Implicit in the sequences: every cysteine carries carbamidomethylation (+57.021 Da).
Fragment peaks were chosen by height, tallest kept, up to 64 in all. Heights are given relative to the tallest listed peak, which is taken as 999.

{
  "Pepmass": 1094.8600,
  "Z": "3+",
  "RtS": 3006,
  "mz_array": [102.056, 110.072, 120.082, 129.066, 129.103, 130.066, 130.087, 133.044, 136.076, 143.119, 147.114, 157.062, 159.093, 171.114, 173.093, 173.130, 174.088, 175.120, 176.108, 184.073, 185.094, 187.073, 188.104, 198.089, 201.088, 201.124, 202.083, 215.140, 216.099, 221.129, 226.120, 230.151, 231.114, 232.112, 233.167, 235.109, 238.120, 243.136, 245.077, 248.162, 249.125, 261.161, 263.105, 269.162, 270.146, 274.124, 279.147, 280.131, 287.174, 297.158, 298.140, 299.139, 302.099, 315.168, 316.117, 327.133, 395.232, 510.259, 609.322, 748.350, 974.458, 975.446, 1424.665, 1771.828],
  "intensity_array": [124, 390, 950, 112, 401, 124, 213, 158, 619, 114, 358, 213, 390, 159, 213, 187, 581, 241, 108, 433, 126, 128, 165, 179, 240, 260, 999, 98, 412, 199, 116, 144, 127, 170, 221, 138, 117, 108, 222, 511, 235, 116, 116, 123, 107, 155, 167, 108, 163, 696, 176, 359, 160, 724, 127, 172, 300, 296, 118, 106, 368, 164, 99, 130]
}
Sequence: NSIFTNTAELDDGRFYWEGLENTVDFTK - high
Molecular formula: C147H212N36O50
Intensity explained: 72%
Bonds covered: 7 of 27
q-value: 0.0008
Stretches of unproven order: N1-S2, F4-T23
Identified fragments:
y1 +K: 147.114
y2 +T: 248.162
y3 +F: 395.232
y4 +D: 510.259
y5 +V: 609.322
b2 +NS: 202.083
b3 +I: 315.168
y1-H2O: 129.103
y1-NH3: 130.087
y2-H2O: 230.151
b2-H2O: 184.073
b3-H2O: 297.158
b3-NH3: 298.140
a2: 174.088
a3: 287.174
int. GL-CO: 143.119
int. GL: 171.114
int. TA: 173.093
int. SI-CO: 173.130
int. EG: 187.073
int. TN-CO: 188.104
int. TN-H2O: 198.089
int. AE: 201.088
int. SI: 201.124
int. EL-CO: 215.140
int. TN: 216.099
int. FT-CO: 221.129
int. FT-H2O: 231.114
int. IF-CO: 233.167
int. DF-CO: 235.109
int. EL: 243.136
int. FT: 249.125
int. IF: 261.161
int. DF: 263.105
immonium E: 102.056
immonium F: 120.082
immonium Y: 136.076
immonium W: 159.093

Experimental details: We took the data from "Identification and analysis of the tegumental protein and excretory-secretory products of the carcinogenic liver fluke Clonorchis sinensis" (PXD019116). The study's record names Rattus norvegicus and Clonorchis sinensis. The sample: time: adult stage. Peptides were produced with trypsin as the protease. Instrument | LTQ Orbitrap Elite.